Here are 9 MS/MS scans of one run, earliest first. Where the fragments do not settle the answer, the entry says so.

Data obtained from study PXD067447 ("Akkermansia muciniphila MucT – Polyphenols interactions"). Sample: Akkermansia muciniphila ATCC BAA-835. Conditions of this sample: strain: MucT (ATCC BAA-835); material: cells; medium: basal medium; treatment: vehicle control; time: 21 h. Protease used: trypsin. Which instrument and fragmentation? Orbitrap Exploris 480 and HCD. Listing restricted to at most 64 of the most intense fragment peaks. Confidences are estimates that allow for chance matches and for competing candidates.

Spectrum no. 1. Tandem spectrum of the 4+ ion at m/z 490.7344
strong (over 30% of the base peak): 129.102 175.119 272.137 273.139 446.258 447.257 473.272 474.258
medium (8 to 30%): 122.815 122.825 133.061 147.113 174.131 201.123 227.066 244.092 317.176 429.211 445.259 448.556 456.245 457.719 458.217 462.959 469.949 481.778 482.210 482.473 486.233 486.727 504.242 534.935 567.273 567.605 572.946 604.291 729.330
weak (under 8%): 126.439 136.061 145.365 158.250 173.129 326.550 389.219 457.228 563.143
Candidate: DQNKDQNKDQNKDQNK [highly likely]
Molecular formula: C76H126N28O33; Precursor error: +2.2 ppm; Share of listed intensity explained: 23%; From protein: von Willebrand factor type A (Amuc_1777, B2UMN9); Stretches of unproven order: D1-Q2, D5-Q6, N7-K12, Q14-N15
Annotation: 147.113 (y1), 389.219 (y3), 504.242 (y4), 534.935 (y13+++), 572.946 (y14+++), 244.092 (b2), 486.233 (b4), 729.330 (b6), 129.102 (y1-H2O), 429.211 (y7-NH3++), 486.727 (y8-NH3++), 227.066 (b2-NH3)

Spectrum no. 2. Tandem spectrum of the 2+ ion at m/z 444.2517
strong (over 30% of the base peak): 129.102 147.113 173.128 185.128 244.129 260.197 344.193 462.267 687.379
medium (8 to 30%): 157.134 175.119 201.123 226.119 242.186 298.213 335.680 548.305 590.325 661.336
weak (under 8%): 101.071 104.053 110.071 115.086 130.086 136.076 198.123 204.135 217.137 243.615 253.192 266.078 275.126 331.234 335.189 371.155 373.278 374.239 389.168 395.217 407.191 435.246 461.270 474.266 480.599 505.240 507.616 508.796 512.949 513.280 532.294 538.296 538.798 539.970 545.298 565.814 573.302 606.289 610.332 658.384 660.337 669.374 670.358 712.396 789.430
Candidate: TVPQSSIR [almost certain]
Molecular formula: C37H66N12O13; Precursor error: +1.8 ppm; Share of listed intensity explained: 44%; From protein: Thioredoxin domain-containing protein (Amuc_1484, B2UL33); Residues: 173-180; Stretches of unproven order: T1-V2, S5-I7
Annotation: 175.119 (y1), 462.267 (y4), 590.325 (y5), 687.379 (y6), 344.193 (y6++), 201.123 (b2), 573.302 (y5-NH3), 669.374 (y6-H2O), 670.358 (y6-NH3), 335.189 (y6-H2O++), 335.680 (y6-NH3++), 173.128 (a2), 435.246 (precursor-H2O++), 198.123 (PQ-CO internal), 226.119 (PQ internal), 101.071 (imm Q)

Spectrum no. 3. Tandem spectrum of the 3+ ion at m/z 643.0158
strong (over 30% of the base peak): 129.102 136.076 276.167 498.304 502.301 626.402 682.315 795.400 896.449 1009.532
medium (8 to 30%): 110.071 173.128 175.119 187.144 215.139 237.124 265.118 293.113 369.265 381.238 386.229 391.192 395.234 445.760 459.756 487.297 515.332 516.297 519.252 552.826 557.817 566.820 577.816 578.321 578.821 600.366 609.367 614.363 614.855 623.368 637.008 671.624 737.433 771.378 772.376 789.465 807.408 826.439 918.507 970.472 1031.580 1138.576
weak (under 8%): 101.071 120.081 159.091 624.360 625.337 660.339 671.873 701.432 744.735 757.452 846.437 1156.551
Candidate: RIVEKYELTLYQDTR [almost certain]
Molecular formula: C86H139N23O27; Precursor error: +2.3 ppm; Share of listed intensity explained: 69%; From protein: Protein translocase subunit SecA (secA, B2UPV6); Residues: 385-399; Stretches of unproven order: R1-V3
Annotation: 175.119 (y1), 276.167 (y2), 391.192 (y3), 519.252 (y4), 682.315 (y5), 795.400 (y6), 896.449 (y7), 1009.532 (y8), 1138.576 (y9), 369.265 (b3), 498.304 (b4), 626.402 (b5), 789.465 (b6), 395.234 (b6++), 918.507 (b7), 459.756 (b7++), 1031.580 (b8), 516.297 (b8++), 566.820 (b9++), 623.368 (b10++), 826.439 (b13++), 771.378 (y12-NH3++), 609.367 (b5-NH3), 386.229 (b6-H2O++), 557.817 (b9-H2O++), 614.363 (b10-H2O++), 614.855 (b10-NH3++), 637.008 (precursor-H2O+++), 187.144 (LT-CO internal), 215.139 (LT internal), 265.118 (YE-CO internal), 293.113 (YE internal), 101.071 (imm Q), 136.076 (imm Y)
Probable second peptide in the scan: KWYFGAGGSVGR (2+, m/z 642.83): 660.339 (y8), 807.408 (y9), 970.472 (y10), 1156.551 (y11)

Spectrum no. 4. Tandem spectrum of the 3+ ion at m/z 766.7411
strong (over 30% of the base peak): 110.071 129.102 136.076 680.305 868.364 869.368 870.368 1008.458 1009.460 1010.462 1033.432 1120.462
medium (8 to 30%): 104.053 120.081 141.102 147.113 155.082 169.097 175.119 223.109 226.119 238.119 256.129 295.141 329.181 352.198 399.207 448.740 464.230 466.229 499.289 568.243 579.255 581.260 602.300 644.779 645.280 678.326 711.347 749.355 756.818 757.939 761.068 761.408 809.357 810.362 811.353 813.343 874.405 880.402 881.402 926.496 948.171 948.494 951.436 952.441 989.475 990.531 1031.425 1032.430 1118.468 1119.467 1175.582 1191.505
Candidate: NGFKGGVHVVKSVEEVEEVAGK [highly likely]
Molecular formula: C101H164N28O33; Precursor error: -0.0 ppm; Share of listed intensity explained: 15%; From protein: Succinate--CoA ligase [ADP-forming] subunit beta (sucC, B2UMH5); Residues: 61-82; Stretches of unproven order: N1-F3, G5-H8, V10-K11, S12-V13, E14-G21
Annotation: 147.113 (y1), 989.475 (y9), 1175.582 (y11), 926.496 (y18++), 990.531 (y19++), 399.207 (b8++), 448.740 (b9++), 129.102 (y1-H2O), 761.068 (precursor-NH3+++), 110.071 (imm H), 120.081 (imm F), 761.408 (precursor-NH3+++ 13C)
Probable second peptide in the scan: TLHPDNMAAGPASYGMTDTMGR (3+, m/z 765.34): 175.119 (y1), 352.198 (b3), 464.230 (y4), 579.255 (y5), 678.326 (b6), 680.305 (y6), 809.357 (b7), 868.364 (y8), 880.402 (b8), 951.436 (b9), 1008.458 (b10), 1031.425 (y9), 1118.468 (y10)

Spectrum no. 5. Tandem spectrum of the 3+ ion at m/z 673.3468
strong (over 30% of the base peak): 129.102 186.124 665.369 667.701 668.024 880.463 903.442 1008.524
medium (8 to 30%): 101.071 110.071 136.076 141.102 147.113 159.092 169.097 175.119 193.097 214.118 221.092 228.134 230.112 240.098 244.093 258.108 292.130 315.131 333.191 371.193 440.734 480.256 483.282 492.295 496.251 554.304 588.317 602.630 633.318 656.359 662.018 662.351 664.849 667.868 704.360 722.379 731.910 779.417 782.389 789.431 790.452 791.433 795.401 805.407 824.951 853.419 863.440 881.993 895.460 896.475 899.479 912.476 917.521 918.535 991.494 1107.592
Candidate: GYAPAGTPVQASITAATADGAK [highly likely]
Molecular formula: C87H140N24O31; Precursor error: +3.4 ppm; Share of listed intensity explained: 18%; From protein: Alpha-2-macroglobulin domain protein (Amuc_1565, B2ULJ9); Residues: 946-967; Stretches of unproven order: G1-Y2, P4-I13, A16-A21
Annotation: 147.113 (y1), 633.318 (y7), 704.360 (y8), 805.407 (y9), 899.479 (y20++), 221.092 (b2), 292.130 (b3), 129.102 (y1-H2O), 193.097 (a2), 101.071 (imm Q), 136.076 (imm Y)

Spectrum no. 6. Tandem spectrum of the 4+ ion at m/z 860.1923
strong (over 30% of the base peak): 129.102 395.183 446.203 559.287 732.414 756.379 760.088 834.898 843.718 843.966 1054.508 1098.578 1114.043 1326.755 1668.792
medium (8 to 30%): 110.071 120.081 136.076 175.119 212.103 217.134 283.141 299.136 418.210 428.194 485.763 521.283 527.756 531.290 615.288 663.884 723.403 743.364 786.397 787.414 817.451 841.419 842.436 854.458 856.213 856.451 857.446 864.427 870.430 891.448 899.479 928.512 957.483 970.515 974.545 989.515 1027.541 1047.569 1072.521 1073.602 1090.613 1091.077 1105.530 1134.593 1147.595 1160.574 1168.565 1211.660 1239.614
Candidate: GAISKAEELAAGLPNSFIPGQFANPSNPEAHFR [highly likely]
Molecular formula: C154H233N43O47; Precursor error: +6.9 ppm; Share of listed intensity explained: 44%; From protein: Cysteine synthase (Amuc_2014, B2UP53); Residues: 126-158; Stretches of unproven order: G1-E8, P14-F17, P19-A23, P25-S26, P28-F32
Annotation: 175.119 (y1), 756.379 (y6), 870.430 (y7), 1054.508 (y9), 527.756 (y9++), 1168.565 (y10), 1668.792 (y15), 834.898 (y15++), 891.448 (y16++), 1114.043 (y20++), 786.397 (b8), 899.479 (b9), 970.515 (b10), 485.763 (b10++), 521.283 (b11++), 1098.578 (b12), 1211.660 (b13), 1105.530 (y20-NH3++), 1091.077 (b22-H2O++), 283.141 (PGQ internal), 299.136 (PNS internal), 446.203 (PNSF internal), 559.287 (PNSFI internal), 615.288 (PGQFAN internal), 110.071 (imm H), 120.081 (imm F)

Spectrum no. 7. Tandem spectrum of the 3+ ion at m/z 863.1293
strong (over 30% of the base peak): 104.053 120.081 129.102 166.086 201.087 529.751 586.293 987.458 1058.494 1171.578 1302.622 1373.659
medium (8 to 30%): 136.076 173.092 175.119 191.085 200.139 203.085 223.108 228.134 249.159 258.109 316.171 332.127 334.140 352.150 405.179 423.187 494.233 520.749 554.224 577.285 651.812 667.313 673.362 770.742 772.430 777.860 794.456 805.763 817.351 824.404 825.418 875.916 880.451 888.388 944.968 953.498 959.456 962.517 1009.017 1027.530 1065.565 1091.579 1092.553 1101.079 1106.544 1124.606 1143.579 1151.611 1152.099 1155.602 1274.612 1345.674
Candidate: TALTAIKEGKWQEALDAVDRCIR [highly likely]
Molecular formula: C112H187N33O35S; Precursor error: +2.8 ppm; Share of listed intensity explained: 9%; From protein: Tetratricopeptide TPR_2 repeat protein (Amuc_0544, B2UP12); Residues: 38-60; Stretches of unproven order: T1-A2, G9-I22
Annotation: 175.119 (y1), 880.451 (y15++), 944.968 (y16++), 1009.017 (y17++), 1065.565 (y18++), 1101.079 (y19++), 1151.611 (y20++), 805.763 (y21+++), 173.092 (b2)

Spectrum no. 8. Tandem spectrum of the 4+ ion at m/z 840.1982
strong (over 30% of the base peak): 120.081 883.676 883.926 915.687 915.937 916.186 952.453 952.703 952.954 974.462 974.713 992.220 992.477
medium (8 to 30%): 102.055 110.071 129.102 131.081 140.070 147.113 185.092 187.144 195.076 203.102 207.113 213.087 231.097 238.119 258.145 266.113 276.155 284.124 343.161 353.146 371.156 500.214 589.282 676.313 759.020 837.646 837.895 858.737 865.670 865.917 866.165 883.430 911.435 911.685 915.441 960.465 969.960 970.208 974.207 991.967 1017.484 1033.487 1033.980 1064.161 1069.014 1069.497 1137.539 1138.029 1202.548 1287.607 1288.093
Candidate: TIFTPHVDCGDFVIIVNADKVVLTGNKENAK [about even] / MAIFGSSNLSDSGDLLIFNKASLKTLLMLEK picked at isotope +1 [less likely]
More than one sequence is compatible with the scan.
Annotation for the first candidate: 147.113 (y1), 129.102 (y1-H2O), 187.144 (a2), 102.055 (imm E), 110.071 (imm H), 120.081 (imm F)

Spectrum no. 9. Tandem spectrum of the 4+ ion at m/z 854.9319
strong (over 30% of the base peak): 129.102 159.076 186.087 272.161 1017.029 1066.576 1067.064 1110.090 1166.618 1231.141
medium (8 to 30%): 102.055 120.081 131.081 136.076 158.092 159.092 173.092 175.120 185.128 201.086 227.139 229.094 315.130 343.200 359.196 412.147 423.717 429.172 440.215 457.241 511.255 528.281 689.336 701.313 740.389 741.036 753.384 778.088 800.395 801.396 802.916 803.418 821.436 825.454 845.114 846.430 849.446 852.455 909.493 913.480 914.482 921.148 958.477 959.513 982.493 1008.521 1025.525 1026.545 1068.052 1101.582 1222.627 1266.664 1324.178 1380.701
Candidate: SALANAENNAELSVDTLVVKSVMVDEGPTMRR [almost certain]
Molecular formula: C142H242N42O51S2; Precursor error: -2.6 ppm; Share of listed intensity explained: 71%; From protein: Large ribosomal subunit protein uL22 (rplV, B2UMT4); Residues: 53-84; Stretches of unproven order: S1-A2, T16-L17, S21-D25, G27-R31
Annotation: 175.120 (y1), 359.196 (y6++), 846.430 (y7), 423.717 (y7++), 689.336 (y12++), 753.384 (y13++), 802.916 (y14++), 852.455 (y15++), 959.513 (y17++), 1017.029 (y18++), 1066.576 (y19++), 1110.090 (y20++), 740.389 (y20+++), 1166.618 (y21++), 778.088 (y21+++), 1231.141 (y22++), 1266.664 (y23++), 1380.701 (y25++), 1025.525 (y28+++), 159.076 (b2), 272.161 (b3), 343.200 (b4), 457.241 (b5), 528.281 (b6), 158.092 (y1-NH3), 1008.521 (y18-NH3++), 1101.582 (y20-NH3++), 1222.627 (y22-NH3++), 440.215 (b5-NH3), 511.255 (b6-NH3), 131.081 (a2), 173.092 (AE-CO internal), 185.128 (AL internal), 186.087 (AN internal), 201.086 (AE internal), 229.094 (NN internal), 315.130 (NAE internal), 429.172 (NAEN internal), 102.055 (imm E), 803.418 (y14++ 13C)